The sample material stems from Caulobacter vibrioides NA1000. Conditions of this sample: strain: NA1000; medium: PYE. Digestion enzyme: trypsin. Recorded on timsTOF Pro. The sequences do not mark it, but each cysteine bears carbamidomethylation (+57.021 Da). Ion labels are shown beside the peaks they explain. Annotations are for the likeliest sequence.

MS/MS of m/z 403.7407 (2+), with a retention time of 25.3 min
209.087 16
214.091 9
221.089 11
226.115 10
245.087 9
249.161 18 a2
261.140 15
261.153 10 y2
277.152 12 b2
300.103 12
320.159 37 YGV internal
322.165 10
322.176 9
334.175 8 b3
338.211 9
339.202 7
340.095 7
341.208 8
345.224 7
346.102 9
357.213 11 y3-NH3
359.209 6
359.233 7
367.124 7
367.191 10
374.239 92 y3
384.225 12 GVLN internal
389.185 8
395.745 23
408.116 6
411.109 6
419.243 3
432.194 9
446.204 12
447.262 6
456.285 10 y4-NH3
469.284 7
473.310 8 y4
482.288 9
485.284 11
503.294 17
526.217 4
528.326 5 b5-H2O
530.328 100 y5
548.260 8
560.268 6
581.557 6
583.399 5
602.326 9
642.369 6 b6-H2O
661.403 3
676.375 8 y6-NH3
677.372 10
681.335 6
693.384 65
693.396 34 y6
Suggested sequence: LYGVLNK
Assignment confidence: firm
Precursor error: -3.6 ppm
Cleavages seen: 5 of 6
From protein: Glutathione S-transferase (CCNA_02516, A0A0H3CAQ4)
Species: Caulobacter vibrioides
Neutral mass: 805.467 Da